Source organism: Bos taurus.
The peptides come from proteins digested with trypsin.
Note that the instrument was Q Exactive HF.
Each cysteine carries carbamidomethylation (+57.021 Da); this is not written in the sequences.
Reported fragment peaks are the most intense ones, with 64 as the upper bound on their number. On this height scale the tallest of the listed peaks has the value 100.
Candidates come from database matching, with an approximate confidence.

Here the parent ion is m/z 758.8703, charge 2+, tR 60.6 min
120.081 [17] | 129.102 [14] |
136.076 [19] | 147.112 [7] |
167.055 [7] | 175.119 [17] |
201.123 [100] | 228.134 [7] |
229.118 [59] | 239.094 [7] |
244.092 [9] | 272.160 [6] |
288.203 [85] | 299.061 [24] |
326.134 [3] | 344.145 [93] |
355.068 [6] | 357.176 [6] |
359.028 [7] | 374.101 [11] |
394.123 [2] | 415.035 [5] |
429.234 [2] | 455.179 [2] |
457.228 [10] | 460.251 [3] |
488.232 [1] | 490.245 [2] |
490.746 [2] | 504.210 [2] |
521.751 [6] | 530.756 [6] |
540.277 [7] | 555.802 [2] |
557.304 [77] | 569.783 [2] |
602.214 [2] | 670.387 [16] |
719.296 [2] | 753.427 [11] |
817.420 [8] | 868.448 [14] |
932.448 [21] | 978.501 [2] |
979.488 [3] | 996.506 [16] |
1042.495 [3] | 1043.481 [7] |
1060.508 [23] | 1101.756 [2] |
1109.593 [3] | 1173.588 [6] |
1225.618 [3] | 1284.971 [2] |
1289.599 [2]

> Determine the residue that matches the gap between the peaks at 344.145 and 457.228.
The observed gap, 113.083, agrees with the residue mass of leucine or isoleucine (L/I), 113.084.

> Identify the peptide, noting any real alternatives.
1. DLDIQDM[+15.9949]LPGDLR: 0.99

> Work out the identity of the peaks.
y1: 175.119
a2: 201.123
b2: 229.118
int QD: 244.092
y2: 288.203
b3-H2O: 326.134
b3: 344.145
int DIQ: 357.176
a4: 429.234
b4: 457.228
y4: 460.251
int IQDM[+15.9949]: 504.210
y9-H2O^2: 521.751
y9^2: 530.756
y5-NH3: 540.277
y5: 557.304
y6: 670.387
y7-CH4SO: 753.427
y7: 817.420
y8-CH4SO: 868.448
y8: 932.448
y9-CH4SO: 996.506
y9-H2O: 1042.495
y9-NH3: 1043.481
y9: 1060.508
y10-CH4SO: 1109.593
y10: 1173.588

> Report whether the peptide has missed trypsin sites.
Zero.